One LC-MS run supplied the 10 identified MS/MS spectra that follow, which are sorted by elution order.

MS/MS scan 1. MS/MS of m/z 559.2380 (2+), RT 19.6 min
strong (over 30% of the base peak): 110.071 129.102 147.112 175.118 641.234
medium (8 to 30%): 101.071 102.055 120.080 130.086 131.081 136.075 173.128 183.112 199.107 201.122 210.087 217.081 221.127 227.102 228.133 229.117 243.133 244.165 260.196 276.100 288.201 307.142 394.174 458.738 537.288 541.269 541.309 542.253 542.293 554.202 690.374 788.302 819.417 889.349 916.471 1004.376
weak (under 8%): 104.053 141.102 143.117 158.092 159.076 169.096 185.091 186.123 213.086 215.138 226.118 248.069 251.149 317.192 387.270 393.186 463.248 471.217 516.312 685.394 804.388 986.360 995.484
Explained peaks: 129.102 = y1-18, 641.234 = y5, 147.112 = y1, 229.117 = b2, 1004.376 = y8, 201.122 = a2, 889.349 = y7, 130.086 = y1-17, 307.142 = y2, 394.174 = y3, 788.302 = y6, 554.202 = y4, 120.080 = imm(F), 986.360 = y8-18
Match: IDTFSC[Carbamidomethyl]SC[Carbamidomethyl]K
Chance of being right: 99%
Other possibilities: none close
Error: +3.1 ppm | Explained intensity: 36% | Bonds covered: 8 of 8 | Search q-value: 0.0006 | Source protein: Sushi, von Willebrand factor type A, EGF and pentraxin domain-containing protein 1-like (LOC116291852, A0A6P8HQJ9) | Precursor neutral mass: 1116.461 Da | Residues the ladder does not order: none

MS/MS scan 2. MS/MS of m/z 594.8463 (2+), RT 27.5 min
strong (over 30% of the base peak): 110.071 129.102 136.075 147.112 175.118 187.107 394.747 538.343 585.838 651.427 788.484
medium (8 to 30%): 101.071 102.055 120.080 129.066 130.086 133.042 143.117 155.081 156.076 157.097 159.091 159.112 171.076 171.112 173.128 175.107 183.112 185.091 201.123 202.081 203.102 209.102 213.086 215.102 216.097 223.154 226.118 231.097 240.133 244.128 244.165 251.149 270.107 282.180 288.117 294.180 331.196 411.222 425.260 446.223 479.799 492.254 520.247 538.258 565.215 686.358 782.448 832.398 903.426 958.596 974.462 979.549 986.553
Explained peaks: 110.071 = imm(H), 788.484 = y6, 651.427 = y5, 175.118 = y1, 538.343 = y4, 394.747 = y6^2+, 585.838 = parent-18^2+, 425.260 = y3, 251.149 = int IH, 520.247 = b5-18, 223.154 = int IH-28, 288.117 = b3, 270.107 = b3-18, 143.117 = int GI-28, 203.102 = a2, 171.112 = int GI, 213.086 = b2-18, 958.596 = y8, 231.097 = b2, 102.055 = a1, 479.799 = y8^2+, 538.258 = b5
Match: ETGIHLIHIR
Chance of being right: 99%
Other possibilities: none close
Error: +0.5 ppm | Explained intensity: 46% | Bonds covered: 7 of 9 | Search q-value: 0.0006 | Source protein: Filamin-A-like (LOC116305872, A0A6P8IWE9) | Precursor neutral mass: 1187.678 Da | Residues the ladder does not order: E1-T2, H8-I9

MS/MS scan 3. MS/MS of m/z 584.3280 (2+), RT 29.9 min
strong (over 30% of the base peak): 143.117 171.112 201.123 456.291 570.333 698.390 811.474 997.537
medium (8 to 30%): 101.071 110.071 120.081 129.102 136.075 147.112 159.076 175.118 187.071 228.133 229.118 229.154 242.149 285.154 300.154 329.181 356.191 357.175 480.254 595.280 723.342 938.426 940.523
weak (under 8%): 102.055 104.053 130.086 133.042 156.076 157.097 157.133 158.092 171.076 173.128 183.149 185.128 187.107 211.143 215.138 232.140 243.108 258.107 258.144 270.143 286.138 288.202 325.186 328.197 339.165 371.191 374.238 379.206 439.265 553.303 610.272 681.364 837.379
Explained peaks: 997.537 = y9, 143.117 = a2, 698.390 = y6, 811.474 = y7, 570.333 = y5, 456.291 = y4, 171.112 = b2, 175.118 = y1, 228.133 = b3, 129.102 = int VG-28, 187.071 = int GE, 300.154 = int GEL, 159.076 = int GE-28, 357.175 = b4, 101.071 = imm(Q), 329.181 = a4, 356.191 = int LQN, 940.523 = y8, 242.149 = int LQ, 681.364 = y6-17, 157.133 = int AI-28, 439.265 = y4-17, 371.191 = int ELQ, 339.165 = b4-18, 286.138 = int VGE, 102.055 = imm(E), 288.202 = y2, 157.097 = int VG, 243.108 = int QN, 158.092 = y1-17, 553.303 = y5-17, 185.128 = int AI
Match: AVGELQNPAIR
Chance of being right: 99%
Other possibilities: none close
Error: +0.6 ppm | Explained intensity: 70% | Bonds covered: 8 of 10 | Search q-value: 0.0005 | Source protein: LOW QUALITY PROTEIN: dynein beta chain, ciliary-like (LOC116291215, A0A6P8HER0) | Precursor neutral mass: 1166.641 Da | Residues the ladder does not order: A1-V2, P8-A9

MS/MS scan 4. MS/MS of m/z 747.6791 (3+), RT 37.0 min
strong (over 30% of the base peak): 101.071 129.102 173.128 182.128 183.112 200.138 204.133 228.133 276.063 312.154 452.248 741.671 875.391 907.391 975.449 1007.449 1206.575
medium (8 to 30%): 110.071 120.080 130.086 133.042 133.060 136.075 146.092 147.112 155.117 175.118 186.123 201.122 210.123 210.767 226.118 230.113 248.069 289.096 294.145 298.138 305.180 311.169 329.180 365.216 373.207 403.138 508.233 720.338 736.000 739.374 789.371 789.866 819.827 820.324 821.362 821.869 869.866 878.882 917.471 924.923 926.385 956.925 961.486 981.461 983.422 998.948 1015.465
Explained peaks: 200.138 = a2, 907.391 = y16^2+, 875.391 = y16-64^2+, 173.128 = int VT-28, 183.112 = int VT-18, 129.102 = y1-18, 1007.449 = y18^2+, 276.063 = int DC[Carbamidomethyl], 975.449 = y18-64^2+, 101.071 = a1, 741.671 = parent-18^3+, 228.133 = b2, 204.133 = y2, 312.154 = b3-17, 452.248 = y4, 305.180 = y3, 311.169 = b3-18, 147.112 = y1, 210.123 = b2-18, 120.080 = imm(F), 956.925 = y17^2+, 201.122 = int VT, 924.923 = y17-64^2+, 133.042 = imm(C(cam)), 186.123 = y2-18, 130.086 = y1-17, 329.180 = b3, 789.866 = y14-64^2+ M+1, 248.069 = int DC[Carbamidomethyl]-28, 981.461 = y9, 789.371 = y14-64^2+, 821.362 = y14^2+, 917.471 = y9-64, 878.882 = y15^2+
Match: QVTVGDC[Carbamidomethyl]NTERPGM[Oxidation]IDFTGK
Chance of being right: 98%
Other possibilities: none close
Error: -2.1 ppm | Explained intensity: 67% | Bonds covered: 10 of 19 | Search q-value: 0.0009 | Source protein: Acyl-CoA-binding protein-like (LOC116298362, A0A6P8I5E6) | Precursor neutral mass: 2240.015 Da | Residues the ladder does not order: Q1-V2, C7-R11, P12-D16

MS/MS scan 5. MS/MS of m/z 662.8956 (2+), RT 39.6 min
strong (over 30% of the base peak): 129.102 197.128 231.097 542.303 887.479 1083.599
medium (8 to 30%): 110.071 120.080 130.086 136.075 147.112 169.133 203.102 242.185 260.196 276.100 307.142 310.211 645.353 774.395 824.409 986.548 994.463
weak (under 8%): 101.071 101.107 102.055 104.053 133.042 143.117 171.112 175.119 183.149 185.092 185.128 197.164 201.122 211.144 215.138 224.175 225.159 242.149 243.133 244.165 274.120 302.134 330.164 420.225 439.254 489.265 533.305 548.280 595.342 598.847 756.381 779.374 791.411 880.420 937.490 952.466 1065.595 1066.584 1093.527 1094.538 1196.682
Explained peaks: 129.102 = y1-18, 1083.599 = y10, 887.479 = y8, 542.303 = y10^2+, 197.128 = int PV, 169.133 = int PV-28, 774.395 = y7, 147.112 = y1, 645.353 = y6, 242.185 = b2, 260.196 = y2, 986.548 = y9, 130.086 = y1-17, 310.211 = int LPV, 439.254 = int PVIE, 1065.595 = b10, 489.265 = y4, 224.175 = b2-18, 1196.682 = y11, 183.149 = int LP-28, 225.159 = b2-17, 101.107 = a1, 595.342 = int PVIEGV, 756.381 = y7-18, 215.138 = int IE-28, 102.055 = imm(E), 211.144 = int LP, 598.847 = y11^2+, 243.133 = int IE
Match: KLPVIEGVNDLK
Chance of being right: 99%
Other possibilities: none close
Error: +0.3 ppm | Explained intensity: 66% | Bonds covered: 9 of 11 | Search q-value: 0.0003 | Source protein: Alpha-1,4 glucan phosphorylase (LOC116296092, A0A6P8HU41) | Precursor neutral mass: 1323.777 Da | Residues the ladder does not order: G7-V8, N9-D10

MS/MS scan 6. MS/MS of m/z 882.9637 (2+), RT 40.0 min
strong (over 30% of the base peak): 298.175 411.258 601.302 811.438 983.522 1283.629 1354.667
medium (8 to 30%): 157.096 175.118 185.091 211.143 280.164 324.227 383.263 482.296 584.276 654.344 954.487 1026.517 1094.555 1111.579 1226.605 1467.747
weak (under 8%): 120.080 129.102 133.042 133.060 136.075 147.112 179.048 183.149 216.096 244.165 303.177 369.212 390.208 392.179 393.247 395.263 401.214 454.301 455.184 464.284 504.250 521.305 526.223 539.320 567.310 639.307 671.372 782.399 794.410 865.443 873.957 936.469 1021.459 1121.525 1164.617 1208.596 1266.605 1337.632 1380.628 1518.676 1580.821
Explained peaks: 601.302 = y5, 811.438 = y7, 1283.629 = y12, 1354.667 = y13, 298.175 = b3, 411.258 = b4, 983.522 = y9, 1111.579 = y10, 482.296 = b5, 1467.747 = y14, 185.091 = b2, 1226.605 = y11, 383.263 = a4, 157.096 = a2, 280.164 = b3-18, 654.344 = b7, 324.227 = int PLL, 175.118 = y1, 211.143 = int PL, 584.276 = y5-17, 1094.555 = y10-17, 954.487 = b10, 865.443 = b9-18, 464.284 = b5-18, 1580.821 = y15, 936.469 = b10-18, 183.149 = int PL-28, 390.208 = y3, 393.247 = b4-18, 454.301 = a5, 395.263 = int PLLA, 1266.605 = y12-17, 1164.617 = b12, 1337.632 = y13-17, 782.399 = b8, 216.096 = int SQ, 504.250 = y4, 873.957 = parent-18^2+, 1208.596 = y11-18, 539.320 = b6, 521.305 = b6-18, 303.177 = y2, 794.410 = y7-17, 567.310 = int PLLAGD
Match: SPLLAGDQTAPIPNSQR
Chance of being right: 99%
Other possibilities: none close
Error: -2.1 ppm | Explained intensity: 90% | Bonds covered: 13 of 16 | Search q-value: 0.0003 | Source protein: Ragulator complex protein LAMTOR1 (LOC116292594, A0A6P8HHC1) | Precursor neutral mass: 1763.913 Da | Residues the ladder does not order: S1-P2, T9-A10, P11-I12

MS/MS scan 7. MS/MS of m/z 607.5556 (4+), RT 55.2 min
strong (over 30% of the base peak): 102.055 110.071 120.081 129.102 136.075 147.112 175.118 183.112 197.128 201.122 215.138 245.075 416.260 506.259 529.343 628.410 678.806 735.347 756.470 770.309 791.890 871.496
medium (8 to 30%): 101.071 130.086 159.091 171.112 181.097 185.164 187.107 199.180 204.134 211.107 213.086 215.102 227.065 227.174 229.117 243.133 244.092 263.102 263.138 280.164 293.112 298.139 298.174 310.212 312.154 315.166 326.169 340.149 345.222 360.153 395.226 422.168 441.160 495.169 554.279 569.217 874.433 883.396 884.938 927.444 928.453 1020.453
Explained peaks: 678.806 = y12^2+, 735.347 = y13^2+, 136.075 = imm(Y), 201.122 = a2, 110.071 = imm(H), 791.890 = y14^2+, 147.112 = y1, 129.102 = y1-18, 102.055 = a1, 770.309 = y6, 1020.453 = y8, 229.117 = b2, 928.453 = y17^2+, 883.396 = y7, 211.107 = b2-18, 130.086 = y1-17, 340.149 = b3-18, 422.168 = y3, 554.279 = b5-18, 101.071 = imm(Q), 884.938 = y16^2+
Match: EVELTSSVLLGAAHHLGQYC[Carbamidomethyl]DK
Chance of being right: 99%
Other possibilities: none close
Error: +1.4 ppm | Explained intensity: 40% | Bonds covered: 11 of 21 | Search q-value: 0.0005 | Source protein: NADH dehydrogenase [ubiquinone] 1 alpha subcomplex subunit 8 (LOC116296624, A0A6P8HVU3) | Precursor neutral mass: 2426.193 Da | Residues the ladder does not order: E1-V2, E3-T5, S7-V8, G11-H14, G17-Y19, C20-D21

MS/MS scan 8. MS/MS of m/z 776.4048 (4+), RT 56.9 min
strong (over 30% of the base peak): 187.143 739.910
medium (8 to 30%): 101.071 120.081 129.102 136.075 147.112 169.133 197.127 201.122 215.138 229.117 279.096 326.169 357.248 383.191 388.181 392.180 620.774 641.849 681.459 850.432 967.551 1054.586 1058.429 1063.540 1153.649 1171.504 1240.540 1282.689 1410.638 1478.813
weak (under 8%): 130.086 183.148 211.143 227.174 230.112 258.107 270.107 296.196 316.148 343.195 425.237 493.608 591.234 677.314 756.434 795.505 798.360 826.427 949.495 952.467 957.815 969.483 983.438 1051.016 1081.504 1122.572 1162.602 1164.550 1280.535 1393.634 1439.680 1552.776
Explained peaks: 187.143 = a2, 739.910 = y14^2+, 136.075 = imm(Y), 215.138 = b2, 1054.586 = y10, 357.248 = y3, 326.169 = b3-17, 197.127 = b2-18, 201.122 = int SI, 101.071 = imm(Q), 1478.813 = y14, 129.102 = y1-18, 147.112 = y1, 120.081 = imm(F), 681.459 = y6, 641.849 = y12^2+, 1153.649 = y11, 229.117 = int VE, 967.551 = y9, 1282.689 = y12, 258.107 = int QE, 183.148 = int IP-28, 316.148 = int DSI, 425.237 = int PVEV, 211.143 = int IP, 493.608 = y14^3+, 795.505 = y7, 230.112 = int QE-28, 343.195 = b3, 130.086 = y1-17
Match: TIQEGINFDKYDSIPVEVSGDNPVKPIK
Chance of being right: 90%
Other possibilities: none close
Error: -0.6 ppm | Explained intensity: 61% | Bonds covered: 11 of 27 | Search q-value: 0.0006 | Source protein: RNA helicase (LOC116298175, A0A6P8I1J2) | Precursor neutral mass: 3101.590 Da | Residues the ladder does not order: T1-I2, E4-I14, P15-V16, G20-D21, P23-K25, P26-I27
Probable co-eluting peptide: YDLVNVSC[Carbamidomethyl]TELIK, charge 2, m/z 777.40; its peaks: 279.096 = b2, 392.180 = b3, 850.432 = y7, 949.495 = y8, 1063.540 = y9, 1162.602 = y10

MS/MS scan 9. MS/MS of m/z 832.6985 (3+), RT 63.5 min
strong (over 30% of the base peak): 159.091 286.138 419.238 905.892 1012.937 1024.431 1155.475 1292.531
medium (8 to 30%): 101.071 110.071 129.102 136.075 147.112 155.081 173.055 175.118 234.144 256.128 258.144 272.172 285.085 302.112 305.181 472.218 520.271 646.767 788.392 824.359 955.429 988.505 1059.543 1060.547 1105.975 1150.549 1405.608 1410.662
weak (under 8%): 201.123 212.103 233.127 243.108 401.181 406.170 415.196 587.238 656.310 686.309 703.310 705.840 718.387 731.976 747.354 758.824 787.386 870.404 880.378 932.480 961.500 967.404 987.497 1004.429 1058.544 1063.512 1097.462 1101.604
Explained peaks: 159.091 = imm(W), 905.892 = y16^2+, 1012.937 = y18^2+, 286.138 = b3, 1292.531 = y12, 1024.431 = y10, 1155.475 = y11, 1105.975 = y19^2+, 302.112 = int WD, 824.359 = y15^2+, 136.075 = imm(Y), 955.429 = y17^2+, 234.144 = y2, 258.144 = a3, 646.767 = y12^2+, 472.218 = b4, 129.102 = y1-18, 1405.608 = y13, 173.055 = b2, 147.112 = y1, 101.071 = imm(Q), 520.271 = y5, 305.181 = y3, 110.071 = imm(H), 967.404 = y9, 1004.429 = y18-17^2+, 406.170 = int YNQ, 1097.462 = y19-17^2+, 587.238 = b5, 880.378 = y8, 758.824 = y14-17^2+, 243.108 = int NQ, 686.309 = b6, 415.196 = int LWD, 401.181 = int WDV, 703.310 = y13^2+
Match: DGLWDVYNQIHMGSC[Carbamidomethyl]AENTASK
Chance of being right: 99%
Other possibilities: none close
Error: -4.4 ppm | Explained intensity: 72% | Bonds covered: 16 of 21 | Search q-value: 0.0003 | Source protein: acetyl-CoA C-acetyltransferase (LOC116304251, A0A6P8IS66) | Precursor neutral mass: 2495.074 Da | Residues the ladder does not order: D1-G2, N8-Q9, C15-E17, N18-T19

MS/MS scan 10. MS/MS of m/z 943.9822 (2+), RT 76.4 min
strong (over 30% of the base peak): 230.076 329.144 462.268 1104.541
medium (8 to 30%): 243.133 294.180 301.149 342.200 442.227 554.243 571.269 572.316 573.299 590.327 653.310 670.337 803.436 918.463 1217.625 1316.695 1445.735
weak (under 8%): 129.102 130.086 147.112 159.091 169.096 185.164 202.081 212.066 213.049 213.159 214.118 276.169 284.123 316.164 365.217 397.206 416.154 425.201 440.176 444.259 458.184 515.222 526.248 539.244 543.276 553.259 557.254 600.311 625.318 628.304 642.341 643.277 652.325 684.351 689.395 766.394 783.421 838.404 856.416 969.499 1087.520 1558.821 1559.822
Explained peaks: 462.268 = y4, 329.144 = b3, 230.076 = b2, 1104.541 = y9, 1217.625 = y10, 571.269 = b5, 918.463 = y8, 670.337 = b6, 442.227 = b4, 294.180 = y2, 573.299 = y5-17, 1445.735 = y12, 1316.695 = y11, 342.200 = int VIE, 301.149 = a3, 803.436 = y7, 590.327 = y5, 554.243 = b5-17, 653.310 = b6-17, 243.133 = int IE, 169.096 = int PA, 147.112 = y1, 316.164 = int PAF, 1559.822 = y13 M+1, 365.217 = y3, 783.421 = b7, 1558.821 = y13, 425.201 = b4-17, 515.222 = int WDNV, 214.118 = int NV, 689.395 = y6, 969.499 = b8, 766.394 = b7-17, 652.325 = b6-18, 202.081 = a2, 444.259 = y4-18, 416.154 = int WDN, 159.091 = imm(W), 130.086 = y1-17, 553.259 = b5-18, 212.066 = b2-18, 129.102 = y1-18, 642.341 = a6, 185.164 = int VI-28, 213.049 = b2-17, 213.159 = int VI, 543.276 = a5, 1087.520 = y9-17, 600.311 = y10-18^2+, 276.169 = y2-18
Match: DNVIEVLWDNVQPAFK
Chance of being right: 99%
Other possibilities: none close
Error: -4.0 ppm | Explained intensity: 92% | Bonds covered: 14 of 15 | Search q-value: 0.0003 | Source protein: Metalloendopeptidase (LOC116290089, A0A6P8HBG8) | Precursor neutral mass: 1885.950 Da | Residues the ladder does not order: D1-N2

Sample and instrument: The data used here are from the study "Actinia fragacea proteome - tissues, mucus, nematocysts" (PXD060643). Sample: Actinia fragacea. Sample details: extract: SDT buffer protein extract, trypsin digest. The protease here was trypsin. The experiment used Q Exactive HF as its mass spectrometer.